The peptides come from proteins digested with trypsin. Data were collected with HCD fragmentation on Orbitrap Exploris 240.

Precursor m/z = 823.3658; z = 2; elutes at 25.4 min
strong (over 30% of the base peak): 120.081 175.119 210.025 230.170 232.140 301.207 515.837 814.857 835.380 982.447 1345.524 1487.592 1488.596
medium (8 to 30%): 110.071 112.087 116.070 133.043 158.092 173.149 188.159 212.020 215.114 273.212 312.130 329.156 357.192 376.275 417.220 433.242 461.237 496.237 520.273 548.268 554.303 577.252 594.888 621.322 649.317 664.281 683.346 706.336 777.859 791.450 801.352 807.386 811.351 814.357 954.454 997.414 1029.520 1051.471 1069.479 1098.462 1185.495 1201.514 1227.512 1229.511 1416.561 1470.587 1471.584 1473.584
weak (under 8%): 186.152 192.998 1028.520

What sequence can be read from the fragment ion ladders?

Precursor at m/z 823.3658 and 2+, hence neutral mass 1644.717 Da.

y fragments, read from the C-terminus, starting with one water and one proton (19.018):
y1 175.119: +156.101 = R
y2 232.140: +57.021 = G
y4 417.220: +185.080 = possibly A + N, or G + Q
y5 577.252: +160.032 = C(+57.02)
y6 664.281: +87.029 = S
y7 811.351: +147.070 = F
y 997.414: +186.063 = possibly W, or A + D, or E + G
y 1098.462: +101.048 = T
y 1185.495: +87.033 = S
y 1345.524: +160.029 = C(+57.02)
The whole peptide (MH+) lies 300.20 above the last y ion, matching A with the terminal +229.16

b ions read from the N-terminal end; the starting point is a proton (1.007):
b1 301.207: +300.200 = A with the terminal +229.16
b2 461.237: +160.030 = C(+57.02)
b3 548.268: +87.031 = S
b4 649.317: +101.049 = T
b5 706.336: +57.019 = G
b6 835.380: +129.044 = E
b7 982.447: +147.067 = F
b8 1069.479: +87.032 = S
b9 1229.511: +160.032 = C(+57.02)

So far the sequence reads (tmt)-AC(cam)STGEFSC(cam)[185.080]GR, with masses in place of the unread parts.

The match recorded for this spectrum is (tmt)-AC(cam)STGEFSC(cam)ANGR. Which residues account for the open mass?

185.080: AN, 185.080 by calculation
Calculated mass 1644.719 Da; observed 1644.717 Da.

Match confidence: 0.99
Peak annotations: y(1)+ = 175.119, y(2)+ = 232.140, y(4)+ = 417.220, y(5)+ = 577.252, y(6)+ = 664.281, y(7)+ = 811.351, y(9)+ = 997.414, y(10)+ = 1098.462, y(11)+ = 1185.495, y(12)+ = 1345.524, b(1)+ = 301.207, b(2)+ = 461.237, b(3)+ = 548.268, b(4)+ = 649.317, b(5)+ = 706.336, b(6)+ = 835.380, b(7)+ = 982.447, b(8)+ = 1069.479, b(9)+ = 1229.511, y(1)-NH3+ = 158.092, y(2)-NH3+ = 215.114, y(3)-NH3+ = 329.156, b(8)-H2O+ = 1051.471, a(1)+ = 273.212, a(2)+ = 433.242, a(3)+ = 520.273, a(4)+ = 621.322, a(6)+ = 807.386, a(7)+ = 954.454, a(9)+ = 1201.514, precursor-H2O++ = 814.357, precursor-NH3++ = 814.857, imm. R-NH3 = 112.087, imm. F = 120.081, imm. C(cam) = 133.043, tag ion = 230.170